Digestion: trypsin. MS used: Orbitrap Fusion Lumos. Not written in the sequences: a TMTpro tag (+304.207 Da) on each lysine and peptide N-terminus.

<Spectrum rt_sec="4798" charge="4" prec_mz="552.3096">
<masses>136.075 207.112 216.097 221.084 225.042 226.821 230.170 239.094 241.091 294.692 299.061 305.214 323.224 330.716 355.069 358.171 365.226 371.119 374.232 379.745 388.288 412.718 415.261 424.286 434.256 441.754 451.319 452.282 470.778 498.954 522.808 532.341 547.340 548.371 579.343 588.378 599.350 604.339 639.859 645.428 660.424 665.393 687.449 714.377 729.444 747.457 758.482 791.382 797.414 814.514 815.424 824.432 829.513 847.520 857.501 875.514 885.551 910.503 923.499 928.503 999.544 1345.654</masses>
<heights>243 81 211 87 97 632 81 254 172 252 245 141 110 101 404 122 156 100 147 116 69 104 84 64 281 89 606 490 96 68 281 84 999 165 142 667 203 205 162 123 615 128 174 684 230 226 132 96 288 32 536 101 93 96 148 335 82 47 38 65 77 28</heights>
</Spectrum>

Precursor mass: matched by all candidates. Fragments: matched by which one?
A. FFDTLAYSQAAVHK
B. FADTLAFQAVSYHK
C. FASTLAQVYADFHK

Choice A (FFDTLAYSQAAVHK). b and y ions matched to peaks: 17 for A, 5 for B and 4 for C.

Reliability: almost certain
Peak labels:
m/z 136.075: immonium Y
m/z 216.097: int. SQ
m/z 294.692: y2^2+
m/z 305.214: cleaved tag
m/z 358.171: int. SQAA
m/z 379.745: y4^2+
m/z 415.261: y5^2+
m/z 424.286: a1
m/z 451.319: y1
m/z 452.282: b1
m/z 470.778: y6-17^2+
m/z 522.808: y7^2+
m/z 588.378: y2
m/z 599.350: b2
m/z 604.339: y8^2+
m/z 639.859: y9^2+
m/z 687.449: y3
m/z 714.377: b3
m/z 758.482: y4
m/z 797.414: b4-18
m/z 815.424: b4
m/z 829.513: y5
m/z 910.503: b5-18
m/z 928.503: b5
m/z 999.544: b6